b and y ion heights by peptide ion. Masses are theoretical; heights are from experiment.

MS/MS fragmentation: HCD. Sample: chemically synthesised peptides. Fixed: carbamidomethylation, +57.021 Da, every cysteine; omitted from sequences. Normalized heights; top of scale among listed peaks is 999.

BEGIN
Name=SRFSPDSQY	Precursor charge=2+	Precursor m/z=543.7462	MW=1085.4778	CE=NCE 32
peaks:
182.081 [410] <y1>; 244.140 [80] <b2>; 288.150 [40] <b5 2+>; 310.140 [30] <y2>; 345.664 [60] <b6 2+>; 389.180 [100] <b7 2+>;
391.209 [40] <b3>; 478.241 [629] <b4>; 609.251 [30] <y5>; 690.321 [999] <b6>; 777.353 [340] <b7>; 905.411 [380] <b8>
END

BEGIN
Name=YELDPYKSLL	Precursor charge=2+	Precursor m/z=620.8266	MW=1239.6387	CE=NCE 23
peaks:
132.102 [170] <y1>; 245.186 [100] <y2>; 293.113 [999] <b2>; 332.218 [30] <y3>; 360.718 [50] <y6 2+>; 406.197 [140] <b3>;
460.313 [30] <y4>; 498.737 [40] <b8 2+>; 521.224 [380] <b4>; 555.279 [100] <b9 2+>; 623.376 [40] <y5>; 720.429 [759] <y6>;
835.456 [400] <y7>; 948.540 [769] <y8>; 996.467 [200] <b8>; 1077.583 [60] <y9>; 1109.551 [240] <b9>
END

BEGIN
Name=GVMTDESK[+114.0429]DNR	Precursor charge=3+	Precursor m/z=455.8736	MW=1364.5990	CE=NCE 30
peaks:
157.097 [529] <b2>; 175.119 [130] <y1>; 289.162 [729] <y2>; 323.667 [50] <y4 2+>; 367.183 [120] <y5 2+>; 404.189 [470] <y3>;
431.704 [100] <y6 2+>; 489.218 [310] <y7 2+>; 539.742 [739] <y8 2+>; 596.251 [260] <b10 2+>; 605.262 [619] <y9 2+>; 646.327 [330] <y4>;
733.359 [809] <y5>; 862.401 [669] <y6>; 977.428 [999] <y7>; 1078.476 [470] <y8>
END

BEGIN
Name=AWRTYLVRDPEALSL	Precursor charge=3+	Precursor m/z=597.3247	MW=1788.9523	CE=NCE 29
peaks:
132.102 [340] <y1>; 219.134 [639] <y2>; 332.218 [20] <y3>; 414.225 [20] <b3>; 523.798 [30] <b8 2+>; 581.312 [380] <b9 2+>;
629.838 [10] <b10 2+>; 694.359 [410] <b11 2+>; 729.878 [889] <b12 2+>; 786.420 [999] <b13 2+>; 829.936 [390] <b14 2+>
END

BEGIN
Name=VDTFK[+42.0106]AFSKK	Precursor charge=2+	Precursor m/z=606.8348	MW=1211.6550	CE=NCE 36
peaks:
147.113 [250] <y1>; 215.103 [669] <b2>; 275.208 [220] <y2>; 316.150 [250] <b3>; 362.240 [420] <y3>; 375.729 [80] <y6 2+>;
449.263 [260] <y7 2+>; 463.219 [10] <b4>; 499.787 [290] <y8 2+>; 509.308 [450] <y4>; 557.301 [220] <y9 2+>; 580.345 [869] <y5>;
704.361 [10] <b6>; 750.451 [999] <y6>; 897.519 [569] <y7>; 998.567 [549] <y8>; 1113.594 [480] <y9>
END